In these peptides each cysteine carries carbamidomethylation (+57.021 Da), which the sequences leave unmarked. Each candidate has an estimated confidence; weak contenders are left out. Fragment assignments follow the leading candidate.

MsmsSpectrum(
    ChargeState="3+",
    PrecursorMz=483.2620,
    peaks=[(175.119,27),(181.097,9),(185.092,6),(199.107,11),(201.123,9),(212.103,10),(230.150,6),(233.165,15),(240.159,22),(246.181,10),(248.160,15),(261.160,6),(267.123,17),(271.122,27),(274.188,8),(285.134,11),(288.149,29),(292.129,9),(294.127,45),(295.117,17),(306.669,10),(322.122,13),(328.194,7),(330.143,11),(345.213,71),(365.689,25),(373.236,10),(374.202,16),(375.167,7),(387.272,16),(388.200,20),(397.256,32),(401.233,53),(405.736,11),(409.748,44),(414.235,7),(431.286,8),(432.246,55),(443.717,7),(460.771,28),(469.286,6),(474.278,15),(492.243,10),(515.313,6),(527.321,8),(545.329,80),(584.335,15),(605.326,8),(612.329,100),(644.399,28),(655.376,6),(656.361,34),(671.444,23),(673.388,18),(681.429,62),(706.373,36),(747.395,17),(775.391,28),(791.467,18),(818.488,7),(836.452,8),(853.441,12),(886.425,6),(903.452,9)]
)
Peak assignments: b5 = 612.33; y5 = 545.33; y3 = 345.21; y4 = 432.25; b3 = 401.23; y6-NH3 = 656.36; b2 = 288.15; b6 = 775.39; b2-NH3 = 271.12; b6²⁺ = 388.20; y6 = 673.39; a6 = 747.40; a5 = 584.34; y2 = 248.16; internal PT = 199.11; internal YQLS = 492.24; internal PN = 212.10; a3 = 373.24; b5²⁺ = 306.67; internal PT-H2O = 181.10; b7 = 903.45; internal YQ = 292.13; b3²⁺ = 201.12; y5-H2O = 527.32; y7 = 836.45; y4-H2O = 414.24; y6-H2O²⁺ = 328.19; internal PNY = 375.17; b7-NH3²⁺ = 443.72; y2-H2O = 230.15; b7-NH3 = 886.43; y6-H2O = 655.38; internal SP = 185.09
First choice: MRIPNYQLSPTK
Estimated confidence: secure
Next best: none found
Mods: none; Formula: C64H106N18O18S; Calculated monoisotopic mass: 1446.7653 Da; Matched intensity: 54%; From protein: Nibrin (NBN, O60934); Taxon: Homo sapiens; Residues whose order the peaks leave open: M1-R2, P4-N5, T11-K12

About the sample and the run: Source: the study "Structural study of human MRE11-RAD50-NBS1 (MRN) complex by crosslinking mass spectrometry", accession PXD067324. Material from Homo sapiens was analysed. Sample conditions: material: purified recombinant MRN complex with ATM and DNA; strain: Expi293F (expression host); treatment: BS3 crosslinking with 80 bp dsDNA, ATP and ATM; extract: in-gel trypsin digest. Proteins were proteolysed with trypsin. Instrument | Orbitrap Exploris 480. The peak lists were processed by MaxQuant, which moves fragments of known charge to their 1+ m/z.